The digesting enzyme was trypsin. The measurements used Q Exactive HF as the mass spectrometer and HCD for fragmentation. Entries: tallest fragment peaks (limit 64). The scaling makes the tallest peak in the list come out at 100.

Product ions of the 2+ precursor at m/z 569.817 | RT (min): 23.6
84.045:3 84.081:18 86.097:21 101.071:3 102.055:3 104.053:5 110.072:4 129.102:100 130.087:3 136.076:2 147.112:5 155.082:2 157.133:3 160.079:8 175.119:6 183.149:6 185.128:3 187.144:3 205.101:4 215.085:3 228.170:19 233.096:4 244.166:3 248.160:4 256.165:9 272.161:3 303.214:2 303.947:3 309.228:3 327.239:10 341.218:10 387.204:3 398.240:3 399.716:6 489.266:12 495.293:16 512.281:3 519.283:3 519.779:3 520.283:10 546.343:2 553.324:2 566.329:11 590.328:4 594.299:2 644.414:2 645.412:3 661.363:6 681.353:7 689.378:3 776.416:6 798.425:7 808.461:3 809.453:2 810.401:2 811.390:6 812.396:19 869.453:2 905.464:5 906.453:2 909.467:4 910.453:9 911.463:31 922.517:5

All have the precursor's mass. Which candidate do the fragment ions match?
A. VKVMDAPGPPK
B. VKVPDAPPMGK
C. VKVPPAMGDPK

A fits best.

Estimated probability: 99%
Peak labels:
y1-H2O+	129.102
y9+	911.463
y8+	812.396
b2+	228.170
imm. K-NH3	84.081
y5+	495.293
y6+	566.329
b3+	327.239
y3+	341.218
y10++	520.283
y7+	681.353
b8+	798.425
b8++	399.716
y1+	147.112
imm. M	104.053
b3-H2O+	309.228
y1-NH3+	130.087
y2+	244.166
y4+	398.240
Probably mixed in: SALAHALQSSR [z=2] - y1+ 175.119, b3+ 272.161, y5+ 590.328, y6+ 661.363, y8+ 869.453